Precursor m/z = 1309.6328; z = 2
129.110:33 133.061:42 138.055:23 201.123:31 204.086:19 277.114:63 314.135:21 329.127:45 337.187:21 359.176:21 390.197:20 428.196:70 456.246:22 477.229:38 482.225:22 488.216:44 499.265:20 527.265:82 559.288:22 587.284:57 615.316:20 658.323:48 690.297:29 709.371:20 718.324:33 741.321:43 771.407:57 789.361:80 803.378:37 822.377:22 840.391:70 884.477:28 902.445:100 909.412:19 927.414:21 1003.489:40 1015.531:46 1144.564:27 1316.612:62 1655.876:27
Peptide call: MGVEAVMALLEGTPDTPAC[+57.0215]VVSLSGN
ID confidence: almost certain
Competing matches: -
Calculated monoisotopic mass: 2617.2438 Da | Precursor error: +2.8 ppm | Intensity explained: 63% | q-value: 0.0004 | Protein: ATP-dependent 6-phosphofructokinase, muscle type (PFKM, P08237) | Organism: Homo sapiens | Peptide ends: one end was not made by the enzyme | Stretches of unproven order: M1-A5, G12-T13, P14-T16, P17-V21, S24-G25
Peaks accounted for:
133.061 → y1
277.114 → y3
390.197 → y4
477.229 → y5
1003.489 → y10
1316.612 → y13
488.216 → b5
587.284 → b6
718.324 → b7
789.361 → b8
902.445 → b9
1015.531 → b10
1144.564 → b11
559.288 → a6
201.123 → internal SL
314.135 → internal TPD
329.127 → internal PAC[+57.0215]
359.176 → internal C[+57.0215]VV
428.196 → internal PAC[+57.0215]V
482.225 → internal PDTPA
527.265 → internal PAC[+57.0215]VV

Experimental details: Origin (species): Homo sapiens. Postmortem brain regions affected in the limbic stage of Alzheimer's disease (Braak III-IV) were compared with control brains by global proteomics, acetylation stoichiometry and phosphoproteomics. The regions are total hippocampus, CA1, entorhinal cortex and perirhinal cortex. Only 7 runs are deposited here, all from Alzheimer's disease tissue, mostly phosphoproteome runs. The digest was prepared with trypsin. Fragmentation: HCD; instrument: Q Exactive HF.